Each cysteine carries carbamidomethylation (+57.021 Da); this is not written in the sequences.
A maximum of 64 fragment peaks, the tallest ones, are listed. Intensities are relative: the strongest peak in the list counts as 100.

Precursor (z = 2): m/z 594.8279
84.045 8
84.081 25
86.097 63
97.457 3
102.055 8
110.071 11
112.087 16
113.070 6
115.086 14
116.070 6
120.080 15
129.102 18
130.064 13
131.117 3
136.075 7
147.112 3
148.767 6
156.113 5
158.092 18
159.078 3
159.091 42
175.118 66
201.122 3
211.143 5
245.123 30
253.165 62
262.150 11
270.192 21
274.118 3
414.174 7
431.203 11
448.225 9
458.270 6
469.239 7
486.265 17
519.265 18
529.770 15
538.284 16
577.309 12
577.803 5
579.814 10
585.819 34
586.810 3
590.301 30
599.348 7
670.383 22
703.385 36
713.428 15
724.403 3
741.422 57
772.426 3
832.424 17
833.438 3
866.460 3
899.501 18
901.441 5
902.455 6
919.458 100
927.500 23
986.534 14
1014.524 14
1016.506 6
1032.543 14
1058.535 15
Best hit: LRSELAAWSR (confidence 0.99)
Mods: none
Formula: C52H85N17O15
Monoisotopic mass: 1187.6411 Da
Matched intensity: 80%
Cleavages seen: 9 of 9
Observed mass: 1187.641 Da
Labelled peaks:
84.045	Imm-E-H2O
86.097	Imm-L/I
102.055	Imm-E
112.087	Imm-R-NH3
158.092	y1-NH3
159.091	Imm-W
175.118	y1
245.123	y2-NH3
253.165	b2-NH3
262.150	y2
270.192	b2
274.118	int. WS
431.203	y3-NH3
448.225	y3
458.270	a4
469.239	b4-NH3
486.265	b4
519.265	y4
529.770	y9-NH3(2+)
538.284	y9(2+)
585.819	precursor-H2O(2+)
590.301	y5
599.348	b5
670.383	b6
703.385	y6
713.428	a7
741.422	b7
832.424	y7
899.501	a8
901.441	y8-H2O
919.458	y8
927.500	b8
986.534	a9
1014.524	b9
1058.535	y9-NH3

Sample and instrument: Digestion of the proteins employed trypsin.